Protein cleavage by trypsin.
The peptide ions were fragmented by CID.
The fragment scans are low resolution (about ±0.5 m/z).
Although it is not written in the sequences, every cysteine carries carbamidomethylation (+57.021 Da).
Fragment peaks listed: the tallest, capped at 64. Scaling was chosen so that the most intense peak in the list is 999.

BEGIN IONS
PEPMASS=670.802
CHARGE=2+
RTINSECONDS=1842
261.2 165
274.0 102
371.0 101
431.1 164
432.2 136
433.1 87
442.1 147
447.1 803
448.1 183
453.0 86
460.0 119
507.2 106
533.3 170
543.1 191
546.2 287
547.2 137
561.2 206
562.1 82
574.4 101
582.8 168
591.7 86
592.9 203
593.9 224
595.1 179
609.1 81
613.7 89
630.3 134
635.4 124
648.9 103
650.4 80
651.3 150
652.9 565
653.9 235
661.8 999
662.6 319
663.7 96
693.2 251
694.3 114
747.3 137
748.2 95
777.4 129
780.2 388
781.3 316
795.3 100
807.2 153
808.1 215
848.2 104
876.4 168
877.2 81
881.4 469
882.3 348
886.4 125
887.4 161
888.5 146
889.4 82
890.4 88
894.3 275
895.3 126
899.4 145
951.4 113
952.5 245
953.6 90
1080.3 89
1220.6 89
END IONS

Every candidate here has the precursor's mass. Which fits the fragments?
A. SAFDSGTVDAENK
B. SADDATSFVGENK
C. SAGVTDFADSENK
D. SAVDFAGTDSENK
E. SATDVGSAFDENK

B, peptide SADDATSFVGENK. Matched b and y ions per candidate: 4 for A, 15 for B, 5 for C, 5 for D and 4 for E.

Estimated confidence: secure
Peak assignments: 261.2 y2+ | 274.0 b3+ | 371.0 b4-H2O+ | 442.1 b5-H2O+ | 447.1 y4+ | 448.1 y4+ iso1 | 460.0 b5+ | 543.1 b6-H2O+ | 546.2 y5+ | 547.2 y5+ iso1 | 561.2 b6+ | 562.1 b6+ iso1 | 591.7 y11++ | 661.8 parent-H2O++ | 693.2 y6+ | 694.3 y6+ iso1 | 780.2 y7+ | 795.3 b8+ | 876.4 b9-H2O+ | 877.2 b9-H2O+ iso1 | 881.4 y8+ | 894.3 b9+ | 895.3 b9+ iso1 | 951.4 b10+ | 952.5 y9+ | 953.6 y9+ iso1 | 1080.3 b11+